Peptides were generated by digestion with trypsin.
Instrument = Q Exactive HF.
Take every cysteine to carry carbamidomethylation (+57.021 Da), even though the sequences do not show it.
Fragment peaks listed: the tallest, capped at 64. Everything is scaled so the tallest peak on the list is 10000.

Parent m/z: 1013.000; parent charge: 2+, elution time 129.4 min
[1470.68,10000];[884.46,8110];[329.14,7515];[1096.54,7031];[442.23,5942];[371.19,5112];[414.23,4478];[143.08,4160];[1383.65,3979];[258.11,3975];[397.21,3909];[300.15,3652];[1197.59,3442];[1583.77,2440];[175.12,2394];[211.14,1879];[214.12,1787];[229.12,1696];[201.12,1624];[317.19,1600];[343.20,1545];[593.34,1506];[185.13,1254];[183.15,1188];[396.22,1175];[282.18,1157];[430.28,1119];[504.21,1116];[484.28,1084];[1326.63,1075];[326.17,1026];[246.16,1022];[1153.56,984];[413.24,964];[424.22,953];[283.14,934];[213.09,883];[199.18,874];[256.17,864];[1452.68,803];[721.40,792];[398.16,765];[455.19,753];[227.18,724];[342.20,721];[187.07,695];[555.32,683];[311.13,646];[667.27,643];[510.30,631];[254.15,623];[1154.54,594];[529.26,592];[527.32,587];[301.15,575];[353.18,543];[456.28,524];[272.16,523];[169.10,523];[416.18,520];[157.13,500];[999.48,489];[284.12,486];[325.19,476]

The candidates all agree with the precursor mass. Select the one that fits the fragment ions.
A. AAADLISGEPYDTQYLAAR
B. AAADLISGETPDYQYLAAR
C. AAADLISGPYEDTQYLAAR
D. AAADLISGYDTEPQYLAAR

Answer: B, AAADLISGETPDYQYLAAR. Looking at matched b and y ions, we get 16 for A, 19 for B, 15 for C and 15 for D.

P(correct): 99%
Matched peaks:
- b2, 143.08
- internal-LA-CO, 157.13
- y1, 175.12
- internal-LA, 185.13
- internal-AD, 187.07
- internal-LI-CO, 199.18
- internal-IS, 201.12
- internal-PD, 213.09
- b3, 214.12
- internal-LI, 227.18
- internal-DL, 229.12
- y2, 246.16
- internal-LAA, 256.17
- internal-AAD, 258.11
- internal-ADL, 300.15
- b4-H2O, 311.13
- y3, 317.19
- b4, 329.14
- internal-DLI, 342.20
- internal-AADL, 371.19
- a5, 414.23
- b5-H2O, 424.22
- y4, 430.28
- b5, 442.23
- internal-YQY, 455.19
- internal-PDYQ, 504.21
- a6, 527.32
- b6, 555.32
- y5, 593.34
- internal-PDYQY, 667.27
- y6, 721.40
- y7, 884.46
- y8, 999.48
- y9, 1096.54
- y10, 1197.59
- y11, 1326.63
- y12, 1383.65
- y13-H2O, 1452.68
- y13, 1470.68
- y14, 1583.77